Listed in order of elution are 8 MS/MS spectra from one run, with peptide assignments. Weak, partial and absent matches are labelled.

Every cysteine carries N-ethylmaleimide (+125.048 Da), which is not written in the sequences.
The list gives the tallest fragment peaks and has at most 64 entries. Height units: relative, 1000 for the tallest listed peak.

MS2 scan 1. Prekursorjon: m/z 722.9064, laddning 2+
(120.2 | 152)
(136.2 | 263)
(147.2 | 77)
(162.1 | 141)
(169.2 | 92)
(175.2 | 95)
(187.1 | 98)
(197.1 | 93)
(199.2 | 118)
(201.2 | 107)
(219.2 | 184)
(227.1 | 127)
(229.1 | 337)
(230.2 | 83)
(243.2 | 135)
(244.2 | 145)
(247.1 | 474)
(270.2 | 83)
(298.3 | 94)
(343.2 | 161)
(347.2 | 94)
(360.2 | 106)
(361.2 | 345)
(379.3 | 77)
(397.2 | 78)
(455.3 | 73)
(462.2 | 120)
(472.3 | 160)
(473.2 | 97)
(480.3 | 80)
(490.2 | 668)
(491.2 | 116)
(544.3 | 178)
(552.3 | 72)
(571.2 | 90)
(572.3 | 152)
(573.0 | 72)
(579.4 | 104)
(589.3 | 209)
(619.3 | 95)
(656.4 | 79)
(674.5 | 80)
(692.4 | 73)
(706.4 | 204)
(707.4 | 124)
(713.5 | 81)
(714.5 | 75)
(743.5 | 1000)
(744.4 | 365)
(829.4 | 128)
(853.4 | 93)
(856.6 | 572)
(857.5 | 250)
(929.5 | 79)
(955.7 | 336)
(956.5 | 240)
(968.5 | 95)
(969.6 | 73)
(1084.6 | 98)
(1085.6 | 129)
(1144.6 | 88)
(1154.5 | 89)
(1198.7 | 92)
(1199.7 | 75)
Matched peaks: 147.2 [y_1 +K], 347.2 [y_3 +TV], 743.5 [y_7], 856.6 [y_8 +I], 955.7 [y_9 +V], 1084.6 [y_10 +E], 1198.7 [y_11 +N], 247.1 [b_2 +[+42.0106]-FG], 361.2 [b_3 +N], 490.2 [b_4 +E], 589.3 [b_5 +V], 229.1 [b_2-H2O], 343.2 [b_3-H2O], 472.3 [b_4-H2O], 571.2 [b_5-H2O], 572.3 [b_5-NH3], 162.1 [a_1], 219.2 [a_2], 462.2 [a_4], 120.2 [immonium F], 491.2 [b_4 isotope], 744.4 [y_7 isotope], 857.5 [y_8 isotope], 956.5 [y_9 isotope]
Candidates, best first: {"[+42.0106]-FGNEVIPVTVTVK": "40%"}

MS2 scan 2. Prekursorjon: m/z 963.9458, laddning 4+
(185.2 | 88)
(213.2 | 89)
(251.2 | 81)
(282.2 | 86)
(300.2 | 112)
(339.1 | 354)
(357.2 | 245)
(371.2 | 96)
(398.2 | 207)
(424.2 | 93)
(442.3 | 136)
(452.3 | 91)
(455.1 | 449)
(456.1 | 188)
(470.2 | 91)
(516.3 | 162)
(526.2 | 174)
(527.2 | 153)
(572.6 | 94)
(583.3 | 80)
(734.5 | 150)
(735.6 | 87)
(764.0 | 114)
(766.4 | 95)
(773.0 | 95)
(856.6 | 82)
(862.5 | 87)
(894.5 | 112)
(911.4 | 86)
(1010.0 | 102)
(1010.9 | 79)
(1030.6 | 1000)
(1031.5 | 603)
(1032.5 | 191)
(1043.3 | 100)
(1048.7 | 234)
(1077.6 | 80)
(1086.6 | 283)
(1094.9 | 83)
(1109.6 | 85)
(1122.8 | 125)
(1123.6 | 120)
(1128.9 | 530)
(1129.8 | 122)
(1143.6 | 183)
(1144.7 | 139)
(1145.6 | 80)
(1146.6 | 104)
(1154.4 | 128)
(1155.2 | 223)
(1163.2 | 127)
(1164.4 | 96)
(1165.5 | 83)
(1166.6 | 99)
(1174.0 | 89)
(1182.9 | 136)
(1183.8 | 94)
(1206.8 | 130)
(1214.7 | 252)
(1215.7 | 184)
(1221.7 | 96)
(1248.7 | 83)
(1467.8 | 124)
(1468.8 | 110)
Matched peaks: 766.4 [y_6], 894.5 [y_7 +Q], 516.3 [y_8 2+ +H], 1146.6 [y_9 +D], 1467.8 [y_12 +GYT], 734.5 [y_12 2+], 856.6 [y_14 2+ +ML], 1094.9 [y_18 2+], 1163.2 [y_19 2+ +H], 1206.8 [y_20 2+ +S], 1010.0 [y_25 3+], 1109.6 [y_28 3+ +AID], 1128.9 [y_29 3+ +G], 1166.6 [y_30 3+ +I], 213.2 [b_2 +[+26.0157]-EG], 300.2 [b_3 +S], 357.2 [b_4 +G], 470.2 [b_5 +I], 371.2 [y_3-H2O], 282.2 [b_3-H2O], 339.1 [b_4-H2O], 452.3 [b_5-H2O], 185.2 [a_2], 1468.8 [y_12 isotope]
Candidates, best first: {"[+26.0157]-EGSGIGAIDSNLDWSHNFTNMLGYTDHQFTELTR": "85%"}
Monoisotopic mass: 3851.7486 Da

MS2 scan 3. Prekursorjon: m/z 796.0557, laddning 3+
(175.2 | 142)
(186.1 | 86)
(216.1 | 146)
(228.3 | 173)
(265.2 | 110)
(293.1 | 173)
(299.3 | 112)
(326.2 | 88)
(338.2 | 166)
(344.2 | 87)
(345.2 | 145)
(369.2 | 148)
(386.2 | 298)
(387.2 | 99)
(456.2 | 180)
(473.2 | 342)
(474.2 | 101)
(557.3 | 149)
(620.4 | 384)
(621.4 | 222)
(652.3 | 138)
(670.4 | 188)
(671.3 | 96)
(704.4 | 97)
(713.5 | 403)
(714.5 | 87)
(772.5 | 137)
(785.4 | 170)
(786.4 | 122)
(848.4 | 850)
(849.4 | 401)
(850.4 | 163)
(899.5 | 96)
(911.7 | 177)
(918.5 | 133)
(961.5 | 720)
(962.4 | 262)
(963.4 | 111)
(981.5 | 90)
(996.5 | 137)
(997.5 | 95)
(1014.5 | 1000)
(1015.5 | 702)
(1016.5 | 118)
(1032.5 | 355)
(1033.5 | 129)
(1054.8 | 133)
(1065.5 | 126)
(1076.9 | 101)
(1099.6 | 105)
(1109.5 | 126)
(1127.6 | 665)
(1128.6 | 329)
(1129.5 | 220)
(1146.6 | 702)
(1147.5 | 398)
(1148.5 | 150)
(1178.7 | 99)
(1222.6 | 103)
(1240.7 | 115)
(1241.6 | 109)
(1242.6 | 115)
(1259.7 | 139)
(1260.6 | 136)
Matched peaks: 175.2 [y_1 +R], 386.2 [y_3 +PN], 473.2 [y_4 +S], 620.4 [y_5 +F], 848.4 [y_6 +C], 961.5 [y_7 +L], 1032.5 [y_8 +A], 1146.6 [y_9 +N], 1259.7 [y_10 +I], 293.1 [b_2 +[+42.0106]-HL], 456.2 [b_3 +Y], 557.3 [b_4 +T], 670.4 [b_5 +L], 785.4 [b_6 +D], 899.5 [b_8 +GG], 1014.5 [b_9 +D], 1127.6 [b_10 +I], 1240.7 [b_11 +I], 713.5 [b_13 2+ +NA], 369.2 [y_3-NH3], 1242.6 [y_10-NH3], 652.3 [b_5-H2O], 996.5 [b_9-H2O], 1109.5 [b_10-H2O], 704.4 [b_13-H2O 2+], 265.2 [a_2], 387.2 [y_3 isotope], 474.2 [y_4 isotope], 671.3 [b_5 isotope], 849.4 [y_6 isotope], 962.4 [y_7 isotope], 997.5 [b_9-H2O isotope], 1015.5 [b_9 isotope], 1033.5 [y_8 isotope], 1128.6 [b_10 isotope], 1147.5 [y_9 isotope], 1241.6 [b_11 isotope], 1260.6 [y_10 isotope]
Candidates, best first: {"[+42.0106]-HLYTLDGGDIINALCFSPNR": "35%"}

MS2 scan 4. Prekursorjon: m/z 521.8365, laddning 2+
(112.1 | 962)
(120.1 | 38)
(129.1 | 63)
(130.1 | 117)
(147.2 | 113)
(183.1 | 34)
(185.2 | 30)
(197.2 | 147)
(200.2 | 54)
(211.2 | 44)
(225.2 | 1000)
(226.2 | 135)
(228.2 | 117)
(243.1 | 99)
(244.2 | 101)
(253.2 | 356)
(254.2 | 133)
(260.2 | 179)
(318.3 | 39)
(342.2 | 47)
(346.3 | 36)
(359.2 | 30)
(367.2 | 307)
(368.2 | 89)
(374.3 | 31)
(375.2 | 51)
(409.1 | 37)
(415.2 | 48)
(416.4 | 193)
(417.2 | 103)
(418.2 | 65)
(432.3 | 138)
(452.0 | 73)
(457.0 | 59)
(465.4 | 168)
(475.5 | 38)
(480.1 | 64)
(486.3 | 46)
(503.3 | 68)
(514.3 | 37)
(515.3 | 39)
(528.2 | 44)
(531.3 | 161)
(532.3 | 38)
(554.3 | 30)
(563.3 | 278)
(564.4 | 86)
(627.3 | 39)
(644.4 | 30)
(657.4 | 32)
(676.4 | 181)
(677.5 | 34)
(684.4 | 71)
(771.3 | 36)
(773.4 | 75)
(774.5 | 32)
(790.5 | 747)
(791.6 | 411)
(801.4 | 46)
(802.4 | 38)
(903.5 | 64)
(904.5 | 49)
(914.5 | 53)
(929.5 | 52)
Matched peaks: 147.2 [y_1 +K], 260.2 [y_2 +I], 359.2 [y_3 +V], 416.4 [y_4 +G], 563.3 [y_5 +F], 676.4 [y_6 +I], 790.5 [y_7 +N], 903.5 [y_8 +L], 253.2 [b_2 +[+26.0157]-IL], 367.2 [b_3 +N], 627.3 [b_5 +IF], 684.4 [b_6 +G], 129.1 [y_1-H2O], 130.1 [y_1-NH3], 243.1 [y_2-NH3], 342.2 [y_3-NH3], 773.4 [y_7-NH3], 112.1 [a_1], 225.2 [a_2], 120.1 [immonium F], 368.2 [b_3 isotope], 564.4 [y_5 isotope], 677.5 [y_6 isotope], 774.5 [y_7-NH3 isotope], 791.6 [y_7 isotope]
Candidates, best first: {"[+26.0157]-ILNIFGVIK": "85%"}
Monoisotopic mass: 1041.6587 Da

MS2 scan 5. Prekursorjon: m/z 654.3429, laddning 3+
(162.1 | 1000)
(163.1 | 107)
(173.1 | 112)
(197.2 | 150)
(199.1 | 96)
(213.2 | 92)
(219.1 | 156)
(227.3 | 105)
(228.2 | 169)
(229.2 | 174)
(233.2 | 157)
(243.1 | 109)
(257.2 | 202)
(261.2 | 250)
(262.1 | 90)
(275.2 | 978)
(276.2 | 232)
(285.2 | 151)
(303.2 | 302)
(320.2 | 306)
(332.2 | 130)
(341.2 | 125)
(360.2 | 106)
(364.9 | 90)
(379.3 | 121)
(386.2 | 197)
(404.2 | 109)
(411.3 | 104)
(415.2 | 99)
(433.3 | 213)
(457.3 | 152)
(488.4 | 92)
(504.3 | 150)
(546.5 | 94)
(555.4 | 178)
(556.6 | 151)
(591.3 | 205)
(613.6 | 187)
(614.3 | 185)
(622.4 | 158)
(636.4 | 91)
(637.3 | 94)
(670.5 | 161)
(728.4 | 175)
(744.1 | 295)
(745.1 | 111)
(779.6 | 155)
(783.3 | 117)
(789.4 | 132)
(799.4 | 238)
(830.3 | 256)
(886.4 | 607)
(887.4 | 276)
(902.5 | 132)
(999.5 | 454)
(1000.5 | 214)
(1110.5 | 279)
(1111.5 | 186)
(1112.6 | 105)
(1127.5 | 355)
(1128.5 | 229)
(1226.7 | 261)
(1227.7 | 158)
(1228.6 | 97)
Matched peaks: 261.2 [y_2 +NK], 504.3 [y_4 +DQ], 591.3 [y_5 +S], 728.4 [y_6 +H], 364.9 [y_6 2+], 799.4 [y_7 +A], 886.4 [y_8 +S], 999.5 [y_9 +I], 1127.5 [y_10 +Q], 1226.7 [y_11 +V], 670.5 [y_12 2+ +L], 744.1 [y_13 2+ +F], 779.6 [y_14 2+ +A], 830.3 [y_15 2+ +T], 303.2 [b_2 +[+42.0106]-FL], 404.2 [b_3 +T], 622.4 [b_5 +AF], 1110.5 [y_10-NH3], 555.4 [y_10-H2O 2+], 285.2 [b_2-H2O], 386.2 [b_3-H2O], 457.3 [b_4-H2O], 162.1 [a_1], 275.2 [a_2], 887.4 [y_8 isotope], 1000.5 [y_9 isotope], 1111.5 [y_10-NH3 isotope], 1128.5 [y_10 isotope], 1227.7 [y_11 isotope]
Candidates, best first: {"[+42.0106]-FLTAFLVQISAHSDQNK": "80%"}

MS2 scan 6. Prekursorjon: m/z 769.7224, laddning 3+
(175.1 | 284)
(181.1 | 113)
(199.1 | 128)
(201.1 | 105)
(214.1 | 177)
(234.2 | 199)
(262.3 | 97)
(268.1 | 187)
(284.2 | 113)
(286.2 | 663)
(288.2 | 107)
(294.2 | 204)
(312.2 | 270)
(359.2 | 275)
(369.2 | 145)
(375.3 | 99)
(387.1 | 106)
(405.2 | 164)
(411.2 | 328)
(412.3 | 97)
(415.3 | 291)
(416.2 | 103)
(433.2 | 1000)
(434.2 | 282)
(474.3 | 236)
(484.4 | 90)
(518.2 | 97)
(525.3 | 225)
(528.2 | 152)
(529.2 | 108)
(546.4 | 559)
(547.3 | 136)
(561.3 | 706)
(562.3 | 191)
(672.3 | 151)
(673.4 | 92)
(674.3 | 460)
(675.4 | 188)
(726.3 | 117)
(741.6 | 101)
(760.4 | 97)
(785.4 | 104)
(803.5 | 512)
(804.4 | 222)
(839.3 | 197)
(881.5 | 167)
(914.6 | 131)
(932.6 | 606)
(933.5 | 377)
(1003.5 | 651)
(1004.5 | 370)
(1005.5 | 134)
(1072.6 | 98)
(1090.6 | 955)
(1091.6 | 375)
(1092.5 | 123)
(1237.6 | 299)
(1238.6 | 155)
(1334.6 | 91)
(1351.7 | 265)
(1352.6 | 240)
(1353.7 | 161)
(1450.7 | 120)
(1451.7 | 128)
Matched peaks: 175.1 [y_1 +R], 288.2 [y_2 +I], 359.2 [y_3 +A], 474.3 [y_4 +D], 561.3 [y_5 +S], 674.3 [y_6 +I], 803.5 [y_7 +E], 932.6 [y_8 +E], 1003.5 [y_9 +A], 1090.6 [y_10 +S], 1237.6 [y_11 +F], 1351.7 [y_12 +N], 1450.7 [y_13 +V], 881.5 [y_16 2+ +PTI], 286.2 [b_2 +[+42.0106]-EN], 433.2 [b_3 +F], 785.4 [y_7-H2O], 1334.6 [y_12-NH3], 268.1 [b_2-H2O], 415.3 [b_3-H2O], 528.2 [b_4-H2O], 405.2 [a_3], 518.2 [a_4], 726.3 [b_6-H2O or y_13 2+], 416.2 [b_3-H2O isotope], 434.2 [b_3 isotope], 562.3 [y_5 isotope], 675.4 [y_6 isotope], 804.4 [y_7 isotope], 933.5 [y_8 isotope], 1004.5 [y_9 isotope], 1091.6 [y_10 isotope], 1238.6 [y_11 isotope], 1352.6 [y_12 isotope], 1451.7 [y_13 isotope]
Candidates, best first: {"[+42.0106]-ENFIPTIVNFSAEEISDAIR": "65%"}

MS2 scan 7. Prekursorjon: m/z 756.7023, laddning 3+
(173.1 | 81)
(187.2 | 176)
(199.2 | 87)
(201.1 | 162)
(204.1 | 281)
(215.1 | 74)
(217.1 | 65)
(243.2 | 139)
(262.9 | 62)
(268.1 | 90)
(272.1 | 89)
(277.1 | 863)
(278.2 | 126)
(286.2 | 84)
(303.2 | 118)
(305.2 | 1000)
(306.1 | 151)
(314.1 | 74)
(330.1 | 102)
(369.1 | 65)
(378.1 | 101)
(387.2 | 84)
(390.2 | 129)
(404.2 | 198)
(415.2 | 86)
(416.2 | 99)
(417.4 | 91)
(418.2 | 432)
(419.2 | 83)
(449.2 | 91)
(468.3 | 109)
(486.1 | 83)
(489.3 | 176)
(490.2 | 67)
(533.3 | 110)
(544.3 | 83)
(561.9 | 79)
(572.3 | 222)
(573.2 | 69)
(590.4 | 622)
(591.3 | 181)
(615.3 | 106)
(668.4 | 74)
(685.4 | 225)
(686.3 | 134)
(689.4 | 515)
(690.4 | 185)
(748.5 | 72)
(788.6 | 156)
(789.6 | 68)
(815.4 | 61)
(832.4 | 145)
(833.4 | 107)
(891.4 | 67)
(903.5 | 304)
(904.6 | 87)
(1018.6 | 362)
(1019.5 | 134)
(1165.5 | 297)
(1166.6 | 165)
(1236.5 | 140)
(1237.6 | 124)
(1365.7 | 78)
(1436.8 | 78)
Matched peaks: 204.1 [y_2 +GK], 303.2 [y_3 +V], 404.2 [y_4 +T], 533.3 [y_5 +E], 590.4 [y_6 +G], 689.4 [y_7 +V], 788.6 [y_8 +V], 1018.6 [y_10 +DD], 1165.5 [y_11 +F], 1236.5 [y_12 +A], 1436.8 [y_14 +AE], 305.2 [b_2 +[+42.0106]-DF], 418.2 [b_3 +I], 489.3 [b_4 +A], 832.4 [b_7 +TLE], 187.2 [y_2-NH3], 286.2 [y_3-NH3], 387.2 [y_4-NH3], 685.4 [b_6-H2O], 815.4 [b_7-NH3], 277.1 [a_2], 390.2 [a_3], 572.3 [b_5-H2O or y_6-H2O], 903.5 [y_9 or b_8], 419.2 [b_3 isotope], 490.2 [b_4 isotope], 591.3 [y_6 isotope], 690.4 [y_7 isotope], 789.6 [y_8 isotope], 1019.5 [y_10 isotope], 1166.6 [y_11 isotope], 1237.6 [y_12 isotope]
Candidates, best first: {"[+42.0106]-DFIATLEAEAFDDVVGETVGK": "85%"}
Monoisotopic mass: 2267.0845 Da

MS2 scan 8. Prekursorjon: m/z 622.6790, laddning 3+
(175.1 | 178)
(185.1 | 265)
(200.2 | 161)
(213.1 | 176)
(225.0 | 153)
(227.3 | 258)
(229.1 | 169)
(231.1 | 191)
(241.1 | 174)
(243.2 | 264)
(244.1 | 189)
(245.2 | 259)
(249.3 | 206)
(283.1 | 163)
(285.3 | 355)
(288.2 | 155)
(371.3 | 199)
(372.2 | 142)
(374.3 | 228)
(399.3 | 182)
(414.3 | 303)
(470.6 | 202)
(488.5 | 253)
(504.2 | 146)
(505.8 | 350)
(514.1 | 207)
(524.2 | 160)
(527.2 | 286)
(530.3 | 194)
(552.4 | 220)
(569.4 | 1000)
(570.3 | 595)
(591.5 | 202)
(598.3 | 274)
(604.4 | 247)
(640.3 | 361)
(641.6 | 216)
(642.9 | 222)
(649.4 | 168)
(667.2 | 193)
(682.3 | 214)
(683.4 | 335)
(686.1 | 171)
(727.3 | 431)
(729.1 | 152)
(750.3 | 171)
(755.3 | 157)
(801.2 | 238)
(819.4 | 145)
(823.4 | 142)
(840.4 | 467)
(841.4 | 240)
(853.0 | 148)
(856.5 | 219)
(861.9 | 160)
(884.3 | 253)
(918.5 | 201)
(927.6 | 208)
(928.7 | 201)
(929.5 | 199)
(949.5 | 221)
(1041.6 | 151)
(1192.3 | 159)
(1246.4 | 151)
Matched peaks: 175.1 [y_1 +R], 288.2 [y_2 +L], 569.4 [y_5 +PSP], 682.3 [y_6 +L], 856.5 [y_8 +SS], 927.6 [y_9 +A], 514.1 [y_10 2+ +V], 414.3 [b_3 +[+42.0106]-LEE], 527.2 [b_4 +I], 598.3 [b_5 +A], 727.3 [b_6 +E], 840.4 [b_7 +L], 470.6 [b_8 2+ +V], 505.8 [b_9 2+ +A], 649.4 [b_12 2+ +SSL], 552.4 [y_5-NH3], 640.3 [b_12-H2O 2+], 285.3 [b_2 or y_5 2+], 841.4 [b_7 isotope]
Candidates, best first: {"[+42.0106]-LEEIAELVASSLPSPLR": "75%"}

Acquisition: Species in the dataset: Homo sapiens and Mus musculus. The sample: extract: in-gel tryptic digest. The protease here was trypsin. Precursors were fragmented using HCD; instrument: Orbitrap Fusion Lumos. Fragment tolerance: 0.5 m/z.